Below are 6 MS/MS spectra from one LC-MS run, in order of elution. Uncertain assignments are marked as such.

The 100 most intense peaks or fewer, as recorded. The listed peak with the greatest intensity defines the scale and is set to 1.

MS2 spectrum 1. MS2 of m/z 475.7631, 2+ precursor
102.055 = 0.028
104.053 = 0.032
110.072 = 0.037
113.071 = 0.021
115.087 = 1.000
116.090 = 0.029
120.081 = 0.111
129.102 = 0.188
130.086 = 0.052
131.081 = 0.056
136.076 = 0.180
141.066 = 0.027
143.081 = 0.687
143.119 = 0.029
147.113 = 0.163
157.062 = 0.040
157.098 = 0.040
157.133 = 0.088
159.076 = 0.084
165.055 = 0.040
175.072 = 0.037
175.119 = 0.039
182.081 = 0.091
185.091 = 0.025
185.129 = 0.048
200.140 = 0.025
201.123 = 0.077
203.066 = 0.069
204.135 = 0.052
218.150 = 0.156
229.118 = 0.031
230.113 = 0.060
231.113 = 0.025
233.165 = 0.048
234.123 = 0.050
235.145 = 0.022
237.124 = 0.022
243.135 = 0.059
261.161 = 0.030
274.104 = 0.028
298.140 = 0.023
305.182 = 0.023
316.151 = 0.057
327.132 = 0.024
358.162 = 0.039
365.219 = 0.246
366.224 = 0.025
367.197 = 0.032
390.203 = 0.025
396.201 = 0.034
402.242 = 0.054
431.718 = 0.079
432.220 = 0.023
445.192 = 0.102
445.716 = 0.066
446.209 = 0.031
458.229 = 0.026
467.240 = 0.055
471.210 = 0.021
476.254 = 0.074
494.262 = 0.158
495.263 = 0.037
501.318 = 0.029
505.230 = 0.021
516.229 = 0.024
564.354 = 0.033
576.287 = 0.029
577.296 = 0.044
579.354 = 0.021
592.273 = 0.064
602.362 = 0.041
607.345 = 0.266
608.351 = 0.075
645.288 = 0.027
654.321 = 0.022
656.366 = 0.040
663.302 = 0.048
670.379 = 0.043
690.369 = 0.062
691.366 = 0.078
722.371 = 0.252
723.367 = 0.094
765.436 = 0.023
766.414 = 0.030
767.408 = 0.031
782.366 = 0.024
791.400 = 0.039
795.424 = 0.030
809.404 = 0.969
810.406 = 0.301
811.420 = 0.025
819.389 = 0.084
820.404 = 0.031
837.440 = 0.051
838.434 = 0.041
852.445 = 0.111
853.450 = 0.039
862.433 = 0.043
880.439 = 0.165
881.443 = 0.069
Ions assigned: y1 (147.113); y3 (365.219); y4 (494.262); y5 (607.345); y7 (837.440); b2 (243.135); y1-H2O (129.102); y1-NH3 (130.086); y4-H2O (476.254); y6-NH3 (691.366); y7-NH3 (820.404); immonium E (102.055); immonium F (120.081); y3 iso1 (366.224); y4 iso1 (495.263); y5 iso1 (608.351)
Candidate peptides:
1. IETLEAFK (confidence 0.40)
2. LETIEAFK (confidence 0.40)
3. IETLEFAK (confidence 0.10)
Measured neutral mass: 949.512 Da

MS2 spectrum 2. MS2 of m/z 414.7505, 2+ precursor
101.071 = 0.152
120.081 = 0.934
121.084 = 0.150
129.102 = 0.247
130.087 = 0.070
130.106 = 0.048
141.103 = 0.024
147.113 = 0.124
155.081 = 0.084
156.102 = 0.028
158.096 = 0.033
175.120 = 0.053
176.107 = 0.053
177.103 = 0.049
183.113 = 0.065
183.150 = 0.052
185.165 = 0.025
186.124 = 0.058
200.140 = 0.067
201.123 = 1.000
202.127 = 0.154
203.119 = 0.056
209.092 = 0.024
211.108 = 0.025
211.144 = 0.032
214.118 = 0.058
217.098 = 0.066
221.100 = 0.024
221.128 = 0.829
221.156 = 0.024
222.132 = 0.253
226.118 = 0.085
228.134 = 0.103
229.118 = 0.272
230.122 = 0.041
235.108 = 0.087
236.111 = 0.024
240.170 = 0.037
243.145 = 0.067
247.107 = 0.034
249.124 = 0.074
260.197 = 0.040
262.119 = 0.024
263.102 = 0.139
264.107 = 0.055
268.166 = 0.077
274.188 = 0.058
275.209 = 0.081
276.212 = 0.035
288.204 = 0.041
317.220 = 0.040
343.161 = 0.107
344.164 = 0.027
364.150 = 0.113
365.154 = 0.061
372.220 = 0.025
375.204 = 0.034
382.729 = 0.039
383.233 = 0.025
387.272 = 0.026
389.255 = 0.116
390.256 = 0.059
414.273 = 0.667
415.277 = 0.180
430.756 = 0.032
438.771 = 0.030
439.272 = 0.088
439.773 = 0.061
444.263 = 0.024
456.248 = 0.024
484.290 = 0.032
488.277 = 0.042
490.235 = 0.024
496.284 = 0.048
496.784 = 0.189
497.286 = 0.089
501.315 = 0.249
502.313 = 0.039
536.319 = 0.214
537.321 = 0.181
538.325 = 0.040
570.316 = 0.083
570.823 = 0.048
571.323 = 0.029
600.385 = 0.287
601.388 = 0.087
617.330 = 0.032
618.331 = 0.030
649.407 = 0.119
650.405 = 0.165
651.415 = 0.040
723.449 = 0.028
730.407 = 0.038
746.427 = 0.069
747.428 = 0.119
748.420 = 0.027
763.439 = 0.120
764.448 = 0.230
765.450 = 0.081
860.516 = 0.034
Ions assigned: -
Candidate peptides: no reliable match
Measured neutral mass: 827.486 Da

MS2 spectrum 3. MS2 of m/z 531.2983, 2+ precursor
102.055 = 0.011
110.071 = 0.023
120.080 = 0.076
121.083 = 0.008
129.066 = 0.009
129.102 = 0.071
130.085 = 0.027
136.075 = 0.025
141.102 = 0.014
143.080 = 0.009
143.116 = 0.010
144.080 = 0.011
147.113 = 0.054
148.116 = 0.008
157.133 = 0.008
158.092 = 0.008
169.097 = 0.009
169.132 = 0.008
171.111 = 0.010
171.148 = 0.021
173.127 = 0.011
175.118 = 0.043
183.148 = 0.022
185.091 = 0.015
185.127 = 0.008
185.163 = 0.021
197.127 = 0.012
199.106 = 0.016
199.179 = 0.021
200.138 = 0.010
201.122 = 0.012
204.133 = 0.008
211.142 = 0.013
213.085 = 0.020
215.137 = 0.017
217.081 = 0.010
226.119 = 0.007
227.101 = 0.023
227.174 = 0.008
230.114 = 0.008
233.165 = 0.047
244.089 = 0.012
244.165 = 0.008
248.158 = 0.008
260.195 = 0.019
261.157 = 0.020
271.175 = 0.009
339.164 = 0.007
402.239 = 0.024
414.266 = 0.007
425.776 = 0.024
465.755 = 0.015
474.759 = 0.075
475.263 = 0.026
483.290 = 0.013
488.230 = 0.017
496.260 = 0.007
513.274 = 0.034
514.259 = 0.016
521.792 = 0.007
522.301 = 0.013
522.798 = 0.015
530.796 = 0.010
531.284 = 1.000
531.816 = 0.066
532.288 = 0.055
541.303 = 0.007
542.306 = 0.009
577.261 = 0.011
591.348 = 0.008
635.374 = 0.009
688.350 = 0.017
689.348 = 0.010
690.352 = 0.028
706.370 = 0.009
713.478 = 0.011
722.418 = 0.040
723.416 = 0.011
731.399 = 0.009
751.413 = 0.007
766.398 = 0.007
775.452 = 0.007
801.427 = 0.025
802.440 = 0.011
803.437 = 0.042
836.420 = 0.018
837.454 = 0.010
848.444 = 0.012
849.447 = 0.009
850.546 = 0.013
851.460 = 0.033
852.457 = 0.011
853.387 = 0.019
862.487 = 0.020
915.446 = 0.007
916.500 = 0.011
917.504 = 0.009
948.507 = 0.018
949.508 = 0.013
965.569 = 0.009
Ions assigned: y1 (147.113); y4 (488.230); y6 (688.350); y7 (801.427); b2 (261.157); y1-H2O (129.102); y1-NH3 (130.085); a2 (233.165); immonium E (102.055); immonium F (120.080); immonium F iso1 (121.083); y1 iso1 (148.116); y6 iso1 (689.348)
Candidate peptides:
1. FLLSLPDEK (confidence 0.45)
2. LFISIDEPK (confidence 0.10)
3. IPESIVTFR (confidence 0.10)
More than one sequence is compatible with the scan.
Measured neutral mass: 1060.582 Da

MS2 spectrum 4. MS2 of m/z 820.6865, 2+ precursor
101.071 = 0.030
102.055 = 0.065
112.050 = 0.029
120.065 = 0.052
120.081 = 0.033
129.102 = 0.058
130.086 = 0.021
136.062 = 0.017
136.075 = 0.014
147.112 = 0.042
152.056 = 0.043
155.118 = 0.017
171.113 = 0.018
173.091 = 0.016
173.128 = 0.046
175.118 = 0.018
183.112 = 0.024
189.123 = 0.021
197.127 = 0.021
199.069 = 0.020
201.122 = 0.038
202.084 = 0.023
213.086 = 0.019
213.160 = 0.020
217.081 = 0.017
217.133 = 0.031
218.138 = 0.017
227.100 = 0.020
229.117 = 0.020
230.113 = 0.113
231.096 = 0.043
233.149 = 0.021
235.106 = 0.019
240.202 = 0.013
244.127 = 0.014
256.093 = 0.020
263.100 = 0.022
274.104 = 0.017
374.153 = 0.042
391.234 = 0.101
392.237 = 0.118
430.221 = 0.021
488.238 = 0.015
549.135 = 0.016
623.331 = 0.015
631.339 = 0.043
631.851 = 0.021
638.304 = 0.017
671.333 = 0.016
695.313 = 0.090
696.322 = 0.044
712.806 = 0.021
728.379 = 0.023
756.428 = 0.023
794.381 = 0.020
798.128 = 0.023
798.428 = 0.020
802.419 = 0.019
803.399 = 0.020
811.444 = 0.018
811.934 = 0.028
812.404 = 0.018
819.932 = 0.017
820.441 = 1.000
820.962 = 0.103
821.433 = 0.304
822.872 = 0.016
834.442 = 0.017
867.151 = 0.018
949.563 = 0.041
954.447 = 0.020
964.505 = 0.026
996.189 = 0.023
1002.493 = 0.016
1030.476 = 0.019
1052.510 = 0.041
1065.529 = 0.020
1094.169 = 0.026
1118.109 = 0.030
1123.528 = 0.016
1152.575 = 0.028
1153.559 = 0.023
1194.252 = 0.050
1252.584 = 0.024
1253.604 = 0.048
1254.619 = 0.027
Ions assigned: -
Candidate peptides: unassigned
Measured neutral mass: 1639.358 Da

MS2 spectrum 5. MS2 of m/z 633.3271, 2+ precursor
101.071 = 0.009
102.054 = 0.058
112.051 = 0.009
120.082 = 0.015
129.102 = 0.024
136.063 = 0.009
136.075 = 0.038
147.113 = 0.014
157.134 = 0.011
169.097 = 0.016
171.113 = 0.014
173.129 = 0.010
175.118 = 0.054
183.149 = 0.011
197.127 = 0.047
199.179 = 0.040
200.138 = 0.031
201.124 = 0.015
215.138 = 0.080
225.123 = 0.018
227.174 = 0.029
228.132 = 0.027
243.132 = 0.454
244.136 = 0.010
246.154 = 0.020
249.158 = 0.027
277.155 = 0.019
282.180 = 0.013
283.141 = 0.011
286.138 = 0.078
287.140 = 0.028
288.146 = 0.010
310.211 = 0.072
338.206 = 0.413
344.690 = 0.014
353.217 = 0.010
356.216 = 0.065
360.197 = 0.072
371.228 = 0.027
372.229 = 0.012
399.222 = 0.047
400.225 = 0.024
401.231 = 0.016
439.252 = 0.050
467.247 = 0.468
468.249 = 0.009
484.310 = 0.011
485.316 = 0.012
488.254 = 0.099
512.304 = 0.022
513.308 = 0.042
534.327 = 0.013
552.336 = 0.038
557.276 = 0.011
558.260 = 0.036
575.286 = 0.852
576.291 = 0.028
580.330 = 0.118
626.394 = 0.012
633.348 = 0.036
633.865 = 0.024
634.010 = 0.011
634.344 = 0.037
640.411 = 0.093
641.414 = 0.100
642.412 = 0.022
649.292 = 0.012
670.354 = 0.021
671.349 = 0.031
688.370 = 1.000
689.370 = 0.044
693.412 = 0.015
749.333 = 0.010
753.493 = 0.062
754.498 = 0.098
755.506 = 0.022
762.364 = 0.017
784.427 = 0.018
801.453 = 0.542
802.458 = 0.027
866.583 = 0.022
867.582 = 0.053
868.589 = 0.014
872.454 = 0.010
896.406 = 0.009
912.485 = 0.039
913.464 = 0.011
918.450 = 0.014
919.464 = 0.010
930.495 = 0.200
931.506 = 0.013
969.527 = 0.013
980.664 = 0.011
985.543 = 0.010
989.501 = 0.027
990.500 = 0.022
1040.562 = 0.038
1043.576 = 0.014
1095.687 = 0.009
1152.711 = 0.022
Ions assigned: -
Candidate peptides: no reliable match
Measured neutral mass: 1264.640 Da
Part of the spectrum fits: IGDLILPIAAIR (2+), giving b2 (171.113); y1 (175.118); b3 (286.138); b4 (399.222); b5 (512.304); y6 (640.411); y7 (753.493); y8 (866.583)

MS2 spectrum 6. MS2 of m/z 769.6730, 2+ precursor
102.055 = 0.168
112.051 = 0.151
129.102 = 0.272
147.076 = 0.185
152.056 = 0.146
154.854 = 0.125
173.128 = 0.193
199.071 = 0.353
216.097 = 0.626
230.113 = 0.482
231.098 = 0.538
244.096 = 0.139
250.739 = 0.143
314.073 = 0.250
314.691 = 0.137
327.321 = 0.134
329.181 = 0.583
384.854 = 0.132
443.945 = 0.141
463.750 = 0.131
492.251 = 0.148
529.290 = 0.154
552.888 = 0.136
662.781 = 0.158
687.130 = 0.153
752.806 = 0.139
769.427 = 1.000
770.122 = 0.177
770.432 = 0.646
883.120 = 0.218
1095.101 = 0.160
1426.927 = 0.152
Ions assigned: -
Candidate peptides: no peptide assigned
Measured neutral mass: 1537.331 Da

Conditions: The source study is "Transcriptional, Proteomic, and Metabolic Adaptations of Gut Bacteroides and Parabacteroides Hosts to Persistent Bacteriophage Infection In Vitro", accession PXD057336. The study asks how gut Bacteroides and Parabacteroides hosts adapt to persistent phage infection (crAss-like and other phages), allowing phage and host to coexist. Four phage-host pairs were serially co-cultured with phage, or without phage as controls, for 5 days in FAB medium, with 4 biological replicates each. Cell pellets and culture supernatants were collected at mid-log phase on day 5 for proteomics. Peptides were produced with trypsin as the protease. MS2 spectra: HCD, acquired on Orbitrap Exploris 480.